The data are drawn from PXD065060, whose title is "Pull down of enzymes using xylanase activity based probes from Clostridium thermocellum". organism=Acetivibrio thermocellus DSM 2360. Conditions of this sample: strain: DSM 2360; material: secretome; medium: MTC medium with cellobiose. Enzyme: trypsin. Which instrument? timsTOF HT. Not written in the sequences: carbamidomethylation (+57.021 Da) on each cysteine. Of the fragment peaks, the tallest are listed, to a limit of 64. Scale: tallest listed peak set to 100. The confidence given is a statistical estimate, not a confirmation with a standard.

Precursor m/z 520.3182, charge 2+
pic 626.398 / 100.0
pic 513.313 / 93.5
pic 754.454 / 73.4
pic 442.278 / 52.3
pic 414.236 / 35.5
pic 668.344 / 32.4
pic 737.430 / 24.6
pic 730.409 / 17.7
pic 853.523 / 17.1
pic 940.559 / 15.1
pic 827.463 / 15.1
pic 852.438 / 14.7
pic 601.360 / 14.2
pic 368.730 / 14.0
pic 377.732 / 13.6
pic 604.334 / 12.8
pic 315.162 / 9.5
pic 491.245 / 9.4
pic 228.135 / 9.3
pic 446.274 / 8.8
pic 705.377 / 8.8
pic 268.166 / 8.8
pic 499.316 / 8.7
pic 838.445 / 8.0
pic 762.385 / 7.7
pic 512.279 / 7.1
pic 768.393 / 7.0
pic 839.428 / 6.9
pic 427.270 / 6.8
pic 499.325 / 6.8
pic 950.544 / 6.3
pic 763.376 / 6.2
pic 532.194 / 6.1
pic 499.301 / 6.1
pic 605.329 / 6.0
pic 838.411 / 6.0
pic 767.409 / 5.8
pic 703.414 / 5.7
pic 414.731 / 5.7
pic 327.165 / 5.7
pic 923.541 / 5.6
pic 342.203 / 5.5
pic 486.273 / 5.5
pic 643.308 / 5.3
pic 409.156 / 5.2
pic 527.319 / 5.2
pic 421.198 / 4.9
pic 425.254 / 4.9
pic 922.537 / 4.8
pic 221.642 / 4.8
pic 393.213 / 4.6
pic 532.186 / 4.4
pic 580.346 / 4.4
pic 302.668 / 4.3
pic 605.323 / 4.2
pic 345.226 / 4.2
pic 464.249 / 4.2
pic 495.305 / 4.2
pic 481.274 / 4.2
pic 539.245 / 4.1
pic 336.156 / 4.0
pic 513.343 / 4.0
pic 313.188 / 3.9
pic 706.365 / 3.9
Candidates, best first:
  VSVQIAPAVR: confident
Modified residues: none; Calculated mass: 1038.6186 Da; Share of listed intensity explained: 59%; Cleavages seen: 7 of 9; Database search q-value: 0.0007; Protein's organism: Acetivibrio thermocellus
Peaks accounted for: internal-VQ 228.14, b3-H2O 268.17, internal-QIA 313.19, y3 345.23, y7(2+) 377.73, b4 414.24, y4-NH3 425.25, y8(2+) 427.27, y4 442.28, a5 499.33, y5 513.31, b5 527.32, b6-H2O 580.35, y6 626.40, y7-NH3 737.43, y7 754.45, y8 853.52, y9-H2O 922.54, y9-NH3 923.54, y9 940.56